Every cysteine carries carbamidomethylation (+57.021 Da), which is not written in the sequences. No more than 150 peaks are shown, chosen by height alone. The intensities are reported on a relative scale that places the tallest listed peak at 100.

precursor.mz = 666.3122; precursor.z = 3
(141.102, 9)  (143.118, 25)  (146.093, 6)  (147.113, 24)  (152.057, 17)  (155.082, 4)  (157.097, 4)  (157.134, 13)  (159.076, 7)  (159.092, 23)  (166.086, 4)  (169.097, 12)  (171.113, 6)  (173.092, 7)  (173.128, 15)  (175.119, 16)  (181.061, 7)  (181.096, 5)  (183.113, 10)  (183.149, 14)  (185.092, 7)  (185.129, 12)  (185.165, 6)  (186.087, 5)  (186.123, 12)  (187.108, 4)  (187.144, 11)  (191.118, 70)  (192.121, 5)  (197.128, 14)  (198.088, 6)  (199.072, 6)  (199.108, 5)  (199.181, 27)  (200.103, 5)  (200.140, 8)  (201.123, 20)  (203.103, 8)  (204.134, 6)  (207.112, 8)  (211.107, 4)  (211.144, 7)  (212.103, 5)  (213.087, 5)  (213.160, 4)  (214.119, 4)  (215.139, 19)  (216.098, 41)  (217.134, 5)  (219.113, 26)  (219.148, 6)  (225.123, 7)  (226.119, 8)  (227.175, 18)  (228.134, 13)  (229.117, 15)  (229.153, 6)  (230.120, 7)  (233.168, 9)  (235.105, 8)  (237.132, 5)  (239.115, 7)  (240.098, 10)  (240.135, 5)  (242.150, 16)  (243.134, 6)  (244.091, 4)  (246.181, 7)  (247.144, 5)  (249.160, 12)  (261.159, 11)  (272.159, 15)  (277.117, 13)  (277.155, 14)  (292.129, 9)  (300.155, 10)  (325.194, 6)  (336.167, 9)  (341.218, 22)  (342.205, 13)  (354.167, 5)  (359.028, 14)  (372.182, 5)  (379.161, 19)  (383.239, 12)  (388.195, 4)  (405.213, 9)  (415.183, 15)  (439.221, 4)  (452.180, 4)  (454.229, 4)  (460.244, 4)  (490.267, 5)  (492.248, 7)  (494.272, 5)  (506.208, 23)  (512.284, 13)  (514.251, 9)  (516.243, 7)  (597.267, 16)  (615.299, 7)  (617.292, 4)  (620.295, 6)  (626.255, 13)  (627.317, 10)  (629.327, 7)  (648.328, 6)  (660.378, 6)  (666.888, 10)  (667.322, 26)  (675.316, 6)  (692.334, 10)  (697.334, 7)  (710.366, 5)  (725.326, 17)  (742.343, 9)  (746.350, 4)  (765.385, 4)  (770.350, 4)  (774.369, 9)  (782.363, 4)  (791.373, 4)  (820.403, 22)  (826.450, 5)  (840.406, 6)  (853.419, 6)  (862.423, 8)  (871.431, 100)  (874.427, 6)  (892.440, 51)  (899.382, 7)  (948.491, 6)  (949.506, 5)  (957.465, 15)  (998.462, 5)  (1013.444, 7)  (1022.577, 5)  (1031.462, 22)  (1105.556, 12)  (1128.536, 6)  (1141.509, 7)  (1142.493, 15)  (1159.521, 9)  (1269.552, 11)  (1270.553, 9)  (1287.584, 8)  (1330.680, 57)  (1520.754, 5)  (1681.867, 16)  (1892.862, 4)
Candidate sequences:
  AFSQYLQQCPFDEHVK	0.99
Modified residues: only the fixed ones
Elemental formula: C90H129N23O27S
Calculated monoisotopic mass: 1995.9149 Da
Precursor error: -0.1 ppm
Cleavages seen: 11 of 15
Protein: Albumin (ALB, P02769)
Protein positions: 50-65
Observed mass: 1995.915 Da
Termini: one end was not made by the enzyme
Order not fixed by the main ion series: A1-F2, S3-Q4, P10-D12
Interpreted peaks: 147.11 (y1), 191.12 (a2), 192.12 (a2 isotope), 219.11 (b2), 229.15 (y2-NH3), 246.18 (y2), 379.16 (internal SQY), 383.24 (y3), 405.21 (internal QYL), 492.25 (internal SQYL), 494.27 (y4-H2O), 512.28 (y4), 597.27 (b5), 626.26 (internal PFDEH), 692.33 (b6-H2O), 725.33 (internal PFDEHV), 782.36 (y12++), 820.40 (b7-H2O), 853.42 (y7-H2O), 871.43 (y7), 1013.44 (y8-H2O), 1031.46 (y8), 1141.51 (y9-H2O), 1142.49 (y9-NH3), 1159.52 (y9), 1287.58 (y10)

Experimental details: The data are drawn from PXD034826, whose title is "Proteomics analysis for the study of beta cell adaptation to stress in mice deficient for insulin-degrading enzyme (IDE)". Sample source (organism): Mus musculus. Conditions of this sample: strain: NOD; material: pancreatic islets. Protease for the digest: trypsin. Acquisition was done on timsTOF. Fragment peaks have been charge-reduced to 1+ wherever their charge could be determined.